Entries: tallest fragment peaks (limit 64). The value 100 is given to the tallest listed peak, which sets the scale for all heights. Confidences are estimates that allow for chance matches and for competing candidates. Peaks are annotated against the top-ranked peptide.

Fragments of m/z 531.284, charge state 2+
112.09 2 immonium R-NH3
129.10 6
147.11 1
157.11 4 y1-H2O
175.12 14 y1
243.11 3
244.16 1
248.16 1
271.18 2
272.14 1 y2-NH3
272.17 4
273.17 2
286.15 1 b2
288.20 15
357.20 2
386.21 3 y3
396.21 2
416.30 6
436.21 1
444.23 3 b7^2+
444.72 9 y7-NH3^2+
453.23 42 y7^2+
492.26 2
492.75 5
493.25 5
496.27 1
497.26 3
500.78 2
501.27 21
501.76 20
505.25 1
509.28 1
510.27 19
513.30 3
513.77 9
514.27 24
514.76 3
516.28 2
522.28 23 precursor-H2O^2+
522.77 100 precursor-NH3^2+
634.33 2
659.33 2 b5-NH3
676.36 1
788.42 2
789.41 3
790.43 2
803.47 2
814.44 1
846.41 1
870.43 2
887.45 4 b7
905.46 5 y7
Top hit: RESFRPNR
P(correct): 0.90
PTMs: none
Chemical formula: C44H72N18O13
Monoisotopic mass: 1060.5526 Da
Explained intensity: 54%
Bonds covered: 4 of 7
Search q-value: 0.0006
Protein match: Uncharacterized protein (Amuc_1129, B2UR70)
Protein positions: 125-132
Order not shown by the fragments: S3-R5, P6-N7

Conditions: The sample originates from Akkermansia muciniphila ATCC BAA-835. The peptides result from digestion with trypsin. Instrument used: Orbitrap Exploris 480. Fragmentation used: HCD.